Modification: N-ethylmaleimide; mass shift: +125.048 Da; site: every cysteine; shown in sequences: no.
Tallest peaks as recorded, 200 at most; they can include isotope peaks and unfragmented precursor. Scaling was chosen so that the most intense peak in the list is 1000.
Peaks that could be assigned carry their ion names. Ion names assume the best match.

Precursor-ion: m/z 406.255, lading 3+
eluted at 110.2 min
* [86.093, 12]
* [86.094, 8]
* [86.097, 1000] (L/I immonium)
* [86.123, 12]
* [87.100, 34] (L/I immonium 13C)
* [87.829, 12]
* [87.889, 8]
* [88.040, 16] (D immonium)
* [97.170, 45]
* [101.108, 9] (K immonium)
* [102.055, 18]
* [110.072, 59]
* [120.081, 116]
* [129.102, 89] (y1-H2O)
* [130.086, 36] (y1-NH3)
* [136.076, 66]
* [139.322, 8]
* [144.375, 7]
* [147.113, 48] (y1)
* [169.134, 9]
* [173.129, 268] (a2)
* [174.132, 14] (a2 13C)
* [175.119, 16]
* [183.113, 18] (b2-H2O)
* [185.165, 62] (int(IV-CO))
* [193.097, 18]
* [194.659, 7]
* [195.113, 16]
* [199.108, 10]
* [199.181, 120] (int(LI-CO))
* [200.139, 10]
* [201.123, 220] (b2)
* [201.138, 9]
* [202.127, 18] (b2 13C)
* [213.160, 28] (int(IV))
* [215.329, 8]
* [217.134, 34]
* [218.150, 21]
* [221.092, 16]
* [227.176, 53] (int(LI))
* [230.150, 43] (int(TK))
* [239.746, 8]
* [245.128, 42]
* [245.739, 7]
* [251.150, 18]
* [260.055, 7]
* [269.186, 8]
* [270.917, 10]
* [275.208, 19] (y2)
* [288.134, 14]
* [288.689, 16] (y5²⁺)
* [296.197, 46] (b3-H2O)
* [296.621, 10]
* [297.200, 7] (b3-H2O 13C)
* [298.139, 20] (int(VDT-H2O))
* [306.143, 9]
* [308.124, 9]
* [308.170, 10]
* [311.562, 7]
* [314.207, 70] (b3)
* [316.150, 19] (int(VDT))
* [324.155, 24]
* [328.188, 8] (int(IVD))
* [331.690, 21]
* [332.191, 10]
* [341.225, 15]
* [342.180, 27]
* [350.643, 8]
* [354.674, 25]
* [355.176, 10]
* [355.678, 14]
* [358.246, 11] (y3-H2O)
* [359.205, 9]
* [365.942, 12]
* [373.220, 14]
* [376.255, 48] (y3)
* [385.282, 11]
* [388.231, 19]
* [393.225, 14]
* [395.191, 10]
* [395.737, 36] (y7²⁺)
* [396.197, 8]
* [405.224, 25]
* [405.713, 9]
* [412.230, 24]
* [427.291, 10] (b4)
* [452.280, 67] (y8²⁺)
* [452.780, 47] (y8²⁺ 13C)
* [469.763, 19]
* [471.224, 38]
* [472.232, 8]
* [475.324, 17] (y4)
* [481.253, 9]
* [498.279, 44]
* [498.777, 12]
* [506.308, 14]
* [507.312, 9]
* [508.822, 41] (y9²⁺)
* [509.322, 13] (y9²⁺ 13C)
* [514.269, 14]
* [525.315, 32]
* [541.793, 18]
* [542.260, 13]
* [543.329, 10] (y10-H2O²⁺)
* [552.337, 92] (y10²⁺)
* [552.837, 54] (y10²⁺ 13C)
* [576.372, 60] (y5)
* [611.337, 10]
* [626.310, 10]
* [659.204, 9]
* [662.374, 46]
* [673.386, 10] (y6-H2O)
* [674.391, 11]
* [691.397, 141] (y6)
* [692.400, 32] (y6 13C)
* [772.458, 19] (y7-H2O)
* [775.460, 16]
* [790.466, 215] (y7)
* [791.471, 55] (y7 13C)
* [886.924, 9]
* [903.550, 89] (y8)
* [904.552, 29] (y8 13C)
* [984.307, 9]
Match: ISLIVDTVTKK (confidence 0.99)
Elemental formula: C55H101N13O17
Theoretical neutral mass: 1215.7438 Da
Matched intensity: 71%
Backbone bonds with an ion: 10 of 10
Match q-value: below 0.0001
Protein: Short stop, isoform H (shot, A1Z9J3)
Protein positions: 3869-3879
Observed mass: 1215.743 Da
Stretches of unproven order: none
Probable second peptide in the scan: FPPEASGYLHIGHAK [z=4] - y2 218.150, b2 245.128, b3 342.180, y4 412.230, b4 471.224, y5 525.315, b5 542.260, y6 662.374, y7 775.460

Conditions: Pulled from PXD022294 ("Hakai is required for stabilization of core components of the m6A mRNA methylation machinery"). organism=Drosophila melanogaster. Conditions of this sample: strain: S2R+; material: cells; genotype: control knockdown (lacZ dsRNA). The peptides come from proteins digested with trypsin. Acquisition: HCD on Q Exactive Plus.